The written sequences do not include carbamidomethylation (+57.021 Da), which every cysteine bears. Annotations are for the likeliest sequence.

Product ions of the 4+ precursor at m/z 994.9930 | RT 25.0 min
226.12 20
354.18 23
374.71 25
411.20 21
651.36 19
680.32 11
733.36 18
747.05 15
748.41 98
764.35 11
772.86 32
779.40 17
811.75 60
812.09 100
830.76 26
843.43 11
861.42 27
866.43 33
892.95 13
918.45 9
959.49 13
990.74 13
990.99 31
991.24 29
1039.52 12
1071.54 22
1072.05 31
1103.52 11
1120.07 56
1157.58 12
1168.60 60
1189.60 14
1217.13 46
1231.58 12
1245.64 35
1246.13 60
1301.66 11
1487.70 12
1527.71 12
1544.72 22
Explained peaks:
y_6 651.36
y_7 +P 748.41
y_7++ 374.71
y_17++ 866.43
y_21++ 1071.54
y_22++ +P 1120.07
y_22+++ 747.05
y_23++ +P 1168.60
y_23+++ 779.40
y_24++ +P 1217.13
y_24+++ 811.75
y_25++ +G 1245.64
y_25+++ 830.76
y_31+++ 1039.52
y_35+++ 1189.60
b_2 +PQ 226.12
b_3 +Q 354.18
b_4 +G 411.20
b_7 +PPQ 733.36
b_8 +Q 861.42
b_9 +G 918.45
b_11 +GQ 1103.52
b_12 +Q 1231.58
b_14 +QQ 1487.70
b_15 +G 1544.72
p-NH3++++ 990.74
y_24+++ 13C 812.09
p-NH3++++ 13C 990.99
p-NH3++++ 13C2 991.24
y_21++ 13C 1072.05
y_25++ 13C 1246.13
Hits:
1) PQQGPPQQGGQQQQGPPPPQGKPQGPPQQGGHPPPPQGR (probable)
Formula: C171H262N58O53; Cleavages seen: 16 of 38; Neutral mass: 3975.943 Da; Order not fixed by the main ion series: P1-Q2, P5-Q7, G10-Q11, P19-K22, P23-H32, P34-R39

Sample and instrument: This sample is of Homo sapiens origin. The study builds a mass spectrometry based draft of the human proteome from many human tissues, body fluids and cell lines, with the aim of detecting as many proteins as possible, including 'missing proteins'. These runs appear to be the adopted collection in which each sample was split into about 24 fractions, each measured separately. Which fragmentation method? HCD.